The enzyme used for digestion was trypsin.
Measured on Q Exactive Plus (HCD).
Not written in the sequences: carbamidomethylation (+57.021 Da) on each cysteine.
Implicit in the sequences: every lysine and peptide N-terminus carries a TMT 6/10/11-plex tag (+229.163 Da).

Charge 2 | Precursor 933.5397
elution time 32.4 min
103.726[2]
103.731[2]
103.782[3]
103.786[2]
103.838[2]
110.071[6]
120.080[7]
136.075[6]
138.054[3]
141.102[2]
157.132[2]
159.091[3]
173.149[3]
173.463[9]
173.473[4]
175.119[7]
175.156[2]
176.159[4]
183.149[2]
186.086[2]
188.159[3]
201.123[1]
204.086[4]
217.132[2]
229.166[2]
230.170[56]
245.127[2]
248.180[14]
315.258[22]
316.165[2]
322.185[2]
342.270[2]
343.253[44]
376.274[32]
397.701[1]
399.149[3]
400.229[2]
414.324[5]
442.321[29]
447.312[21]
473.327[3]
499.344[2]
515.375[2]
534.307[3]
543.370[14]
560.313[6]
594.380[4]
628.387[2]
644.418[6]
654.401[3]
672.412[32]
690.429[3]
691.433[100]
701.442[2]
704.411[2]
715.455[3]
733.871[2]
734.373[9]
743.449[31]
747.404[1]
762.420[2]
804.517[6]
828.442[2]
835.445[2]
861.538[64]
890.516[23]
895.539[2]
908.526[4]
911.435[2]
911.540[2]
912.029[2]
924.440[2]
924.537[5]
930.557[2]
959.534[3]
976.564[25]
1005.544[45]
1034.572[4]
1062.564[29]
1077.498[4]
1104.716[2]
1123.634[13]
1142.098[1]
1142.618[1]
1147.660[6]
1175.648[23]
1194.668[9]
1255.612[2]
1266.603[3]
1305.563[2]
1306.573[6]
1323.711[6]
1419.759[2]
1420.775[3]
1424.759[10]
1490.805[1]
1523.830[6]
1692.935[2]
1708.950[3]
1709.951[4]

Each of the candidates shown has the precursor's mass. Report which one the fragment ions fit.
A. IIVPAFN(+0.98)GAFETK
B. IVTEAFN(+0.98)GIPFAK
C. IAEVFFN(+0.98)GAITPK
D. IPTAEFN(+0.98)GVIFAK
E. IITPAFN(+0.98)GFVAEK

B
Matched b and y ions: 5 for A, 24 for B, 7 for C, 8 for D and 5 for E.

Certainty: 0.99
Peak assignments: 120.08 = imm(F); 201.12 = VT internal; 217.13 = PF-CO internal; 230.17 = cleaved tag; 245.13 = PF internal; 315.26 = a1; 316.17 = PFA internal; 343.25 = b1; 376.27 = y1; 414.32 = a2; 442.32 = b2; 447.31 = y2; 515.38 = a3; 543.37 = b3; 594.38 = y3; 644.42 = a4; 654.40 = b4-H2O; 672.41 = b4; 691.43 = y4; 715.46 = a5; 743.45 = b5; 762.42 = y12²⁺; 804.52 = y5; 861.54 = y6; 890.52 = b6; 924.54 = prec-H2O²⁺; 959.53 = y7-NH3; 976.56 = y7; 1005.54 = b7; 1034.57 = a8; 1062.56 = b8; 1123.63 = y8; 1147.66 = a9; 1175.65 = b9; 1194.67 = y9; 1323.71 = y10; 1419.76 = b11; 1424.76 = y11; 1490.81 = b12; 1523.83 = y12